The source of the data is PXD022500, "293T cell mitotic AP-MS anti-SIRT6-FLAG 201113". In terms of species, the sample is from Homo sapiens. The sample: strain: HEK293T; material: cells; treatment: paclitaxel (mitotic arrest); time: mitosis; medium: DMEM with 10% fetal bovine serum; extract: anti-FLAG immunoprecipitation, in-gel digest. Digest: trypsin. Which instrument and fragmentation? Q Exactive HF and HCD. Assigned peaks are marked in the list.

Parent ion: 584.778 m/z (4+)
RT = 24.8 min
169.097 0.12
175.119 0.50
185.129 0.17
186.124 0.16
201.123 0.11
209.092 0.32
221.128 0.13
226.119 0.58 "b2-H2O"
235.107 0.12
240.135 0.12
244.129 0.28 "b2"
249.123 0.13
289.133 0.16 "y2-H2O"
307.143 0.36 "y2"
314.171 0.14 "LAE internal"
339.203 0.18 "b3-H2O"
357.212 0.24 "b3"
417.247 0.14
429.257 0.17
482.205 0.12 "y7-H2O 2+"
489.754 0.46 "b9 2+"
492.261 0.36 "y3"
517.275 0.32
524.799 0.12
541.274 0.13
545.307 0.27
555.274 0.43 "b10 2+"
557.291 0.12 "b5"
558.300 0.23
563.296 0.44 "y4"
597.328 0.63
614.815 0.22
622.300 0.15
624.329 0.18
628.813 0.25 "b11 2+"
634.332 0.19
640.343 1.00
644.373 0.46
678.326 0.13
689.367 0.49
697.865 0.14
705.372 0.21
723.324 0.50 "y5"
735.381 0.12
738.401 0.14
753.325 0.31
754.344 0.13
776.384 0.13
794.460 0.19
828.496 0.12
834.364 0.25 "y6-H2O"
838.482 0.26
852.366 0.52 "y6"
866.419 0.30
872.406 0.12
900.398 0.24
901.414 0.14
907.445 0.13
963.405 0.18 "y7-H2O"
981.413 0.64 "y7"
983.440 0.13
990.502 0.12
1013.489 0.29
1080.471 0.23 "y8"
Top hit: DKLAELHGNMFVEEC[+57.0215]AK[+57.0215]C[+57.0215]K
Confidence: strong, 90%
Elemental formula: C98H158N28O32S3
Monoisotopic mass: 2335.0759 Da
Cleavages seen: 12 of 18